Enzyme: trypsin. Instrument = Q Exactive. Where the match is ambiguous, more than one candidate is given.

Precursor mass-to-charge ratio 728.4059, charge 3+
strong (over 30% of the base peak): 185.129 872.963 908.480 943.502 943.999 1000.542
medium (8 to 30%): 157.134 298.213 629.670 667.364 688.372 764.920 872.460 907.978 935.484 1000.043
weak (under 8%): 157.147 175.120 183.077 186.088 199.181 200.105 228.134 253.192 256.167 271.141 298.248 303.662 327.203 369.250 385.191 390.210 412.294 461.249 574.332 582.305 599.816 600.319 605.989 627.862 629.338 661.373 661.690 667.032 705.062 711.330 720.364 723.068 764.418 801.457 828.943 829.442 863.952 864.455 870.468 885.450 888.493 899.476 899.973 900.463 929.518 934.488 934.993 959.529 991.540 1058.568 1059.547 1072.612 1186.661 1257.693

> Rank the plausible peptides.
ALIAASEGRKQEQINLASGAR 99%

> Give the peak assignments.
157.134 a2 | 175.120 y1 | 185.129 b2 | 256.167 int IAA | 298.213 b3 | 369.250 b4 | 390.210 y4 | 461.249 y5 | 574.332 y6 | 629.338 y18+++ | 629.670 y18+++ isotope | 667.032 y19+++ | 688.372 y7 | 764.418 y14++ | 801.457 y8 | 828.943 y15++ | 829.442 y15++ isotope | 863.952 y16-NH3++ | 872.460 y16++ | 888.493 b17-H2O++ | 907.978 y17++ | 929.518 y9 | 934.488 y18-H2O++ | 934.993 y18-NH3++ | 943.502 y18++ | 1000.043 y19++ | 1058.568 y10